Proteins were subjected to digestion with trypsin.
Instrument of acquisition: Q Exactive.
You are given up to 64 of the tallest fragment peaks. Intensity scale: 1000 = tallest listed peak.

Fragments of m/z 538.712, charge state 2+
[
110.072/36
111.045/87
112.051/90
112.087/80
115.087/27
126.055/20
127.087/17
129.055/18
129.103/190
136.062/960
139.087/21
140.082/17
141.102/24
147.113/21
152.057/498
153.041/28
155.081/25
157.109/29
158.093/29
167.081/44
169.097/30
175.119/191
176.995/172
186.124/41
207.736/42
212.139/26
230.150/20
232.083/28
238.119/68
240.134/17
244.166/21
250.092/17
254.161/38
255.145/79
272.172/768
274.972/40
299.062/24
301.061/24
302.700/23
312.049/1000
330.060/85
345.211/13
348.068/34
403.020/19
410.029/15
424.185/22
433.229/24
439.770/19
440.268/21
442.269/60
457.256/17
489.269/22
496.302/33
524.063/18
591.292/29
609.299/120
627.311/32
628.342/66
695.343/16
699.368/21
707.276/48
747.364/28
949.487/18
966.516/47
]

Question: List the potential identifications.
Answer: KGS[Phospho]IGS[Phospho]DPR (firm, 99%)

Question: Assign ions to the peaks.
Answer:
  175.119 y1+
  272.172 y2+
  186.124 b2+
  157.109 y1-H2O+
  158.093 y1-NH3+
  254.161 y2-H2O+
  169.097 b2-NH3+
  255.145 b3-H3PO4+
  707.276 b7-H3PO4+
  112.087 immonium R-NH3

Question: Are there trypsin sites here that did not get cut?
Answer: missed=1; after K1.

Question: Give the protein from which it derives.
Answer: Methylenetetrahydrofolate reductase 2 (NCU09545, Q7S2B6), residues 353 to 361.

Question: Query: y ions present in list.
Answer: y1 and y2.

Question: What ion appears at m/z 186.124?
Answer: At m/z 186.124 the ion is b2+, which denotes the first 2 residues (KG), charge 1+.